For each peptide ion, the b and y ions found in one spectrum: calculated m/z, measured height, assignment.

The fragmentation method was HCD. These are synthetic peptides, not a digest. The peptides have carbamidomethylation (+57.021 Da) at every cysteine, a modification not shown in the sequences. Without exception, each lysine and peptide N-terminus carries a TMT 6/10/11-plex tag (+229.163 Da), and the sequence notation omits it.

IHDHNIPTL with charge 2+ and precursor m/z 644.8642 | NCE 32
- 233.150 = 10.00 y2
- 330.202 = 52.00 y3
- 343.254 = 2.00 b1
- 366.703 = 12.00 b4^2+
- 423.725 = 100.00 b5^2+
- 443.286 = 3.00 y4
- 480.267 = 33.01 b6^2+
- 528.793 = 3.00 b7^2+
- 579.317 = 2.00 b8^2+
- 595.340 = 12.00 b3
- 732.399 = 5.00 b4
- 846.442 = 21.00 b5
- 959.526 = 25.00 b6

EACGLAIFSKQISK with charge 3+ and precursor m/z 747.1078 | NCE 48
- 359.213 = 100.00 b1
- 376.276 = 40.99 y1
- 430.250 = 34.01 b2
- 463.308 = 45.00 y2
- 531.358 = 2.00 y5^2+
- 574.874 = 2.00 y6^2+
- 576.392 = 15.00 y3
- 590.281 = 24.00 b3
- 647.302 = 52.00 b4
- 648.408 = 2.00 y7^2+
- 704.450 = 11.00 y4
- 760.386 = 48.00 b5
- 768.436 = 2.00 b10^2+
- 831.423 = 46.00 b6
- 944.507 = 14.00 b7
- 1061.708 = 1.00 y5
- 1091.576 = 5.00 b8
- 1148.740 = 2.00 y6
- 1178.608 = 2.00 b9
- 1295.809 = 1.00 y7

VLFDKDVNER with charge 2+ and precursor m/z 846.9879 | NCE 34
- 175.119 = 43.99 y1
- 304.162 = 4.00 y2
- 329.239 = 48.00 b1
- 418.204 = 5.00 y3
- 442.323 = 32.01 b2
- 495.283 = 49.00 y6^2+
- 517.273 = 100.00 y4
- 588.855 = 16.00 b6^2+
- 632.300 = 4.00 y5
- 682.872 = 11.00 y9^2+
- 695.411 = 4.00 b8^2+
- 704.418 = 52.00 b4
- 759.932 = 15.00 b9^2+
- 989.558 = 54.98 y6
- 1104.585 = 10.00 y7
- 1176.703 = 48.00 b6
- 1251.653 = 20.00 y8
- 1364.737 = 31.01 y9
- 1389.814 = 4.00 b8
- 1518.857 = 23.00 b9

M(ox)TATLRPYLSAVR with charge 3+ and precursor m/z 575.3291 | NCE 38
- 175.119 = 91.99 y1
- 274.187 = 4.00 y2
- 345.224 = 5.00 y3
- 377.206 = 2.00 b1
- 403.232 = 16.00 y7^2+
- 432.257 = 13.00 y4
- 460.265 = 10.00 b6^2+
- 478.253 = 4.00 b2
- 481.283 = 4.00 y8^2+
- 508.792 = 1.00 b7^2+
- 537.825 = 12.00 y9^2+
- 545.341 = 21.00 y5
- 588.348 = 3.00 y10^2+
- 590.323 = 3.00 b8^2+
- 623.867 = 100.00 y11^2+
- 646.865 = 3.00 b9^2+
- 650.338 = 8.00 b4
- 674.391 = 23.00 y12^2+
- 690.381 = 7.00 b10^2+
- 708.404 = 12.00 y6
- 725.900 = 11.00 b11^2+
- 763.422 = 3.00 b5
- 775.434 = 4.00 b12^2+
- 805.457 = 73.00 y7

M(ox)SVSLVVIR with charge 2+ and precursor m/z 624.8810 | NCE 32
- 175.119 = 100.00 y1
- 288.203 = 6.00 y2
- 377.206 = 18.01 b1
- 387.271 = 6.00 y3
- 464.238 = 4.00 b2
- 486.340 = 3.00 y4
- 563.306 = 6.00 b3
- 599.424 = 8.00 y5
- 650.338 = 10.00 b4
- 686.456 = 22.00 y6
- 763.422 = 37.01 b5
- 785.524 = 58.98 y7
- 862.491 = 52.98 b6
- 872.556 = 75.98 y8
- 961.559 = 45.00 b7
- 1074.643 = 18.99 b8

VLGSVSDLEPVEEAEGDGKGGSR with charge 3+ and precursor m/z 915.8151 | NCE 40
- 175.119 = 15.00 y1
- 329.239 = 48.00 b1
- 376.194 = 6.00 y4
- 395.740 = 64.01 y6^2+
- 442.323 = 23.00 b2
- 481.764 = 11.00 y8^2+
- 499.344 = 18.99 b3
- 581.804 = 11.00 y10^2+
- 586.376 = 39.99 b4
- 646.326 = 10.00 y11^2+
- 685.445 = 21.00 b5
- 710.847 = 5.00 y12^2+
- 733.452 = 2.00 y5
- 772.477 = 14.00 b6
- 790.473 = 50.98 y6
- 808.908 = 28.00 y14^2+
- 873.429 = 4.00 y15^2+
- 887.504 = 100.00 b7
- 929.971 = 8.00 y16^2+
- 962.522 = 15.00 y8
- 1000.588 = 21.00 b8
- 1091.564 = 7.00 y9
- 1129.630 = 38.99 b9
- 1162.601 = 14.00 y10
- 1291.644 = 11.00 y11
- 1420.687 = 11.00 y12
- 1616.808 = 20.00 y14

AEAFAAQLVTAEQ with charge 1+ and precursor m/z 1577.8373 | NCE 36
- 147.076 = 2.00 y1
- 301.207 = 20.00 b1
- 430.250 = 56.01 b2
- 501.287 = 71.00 b3
- 648.355 = 91.99 b4
- 719.393 = 96.00 b5
- 790.430 = 75.00 b6
- 918.488 = 100.00 b7
- 1031.572 = 36.01 b8
- 1130.641 = 11.00 b9
- 1231.688 = 2.00 b10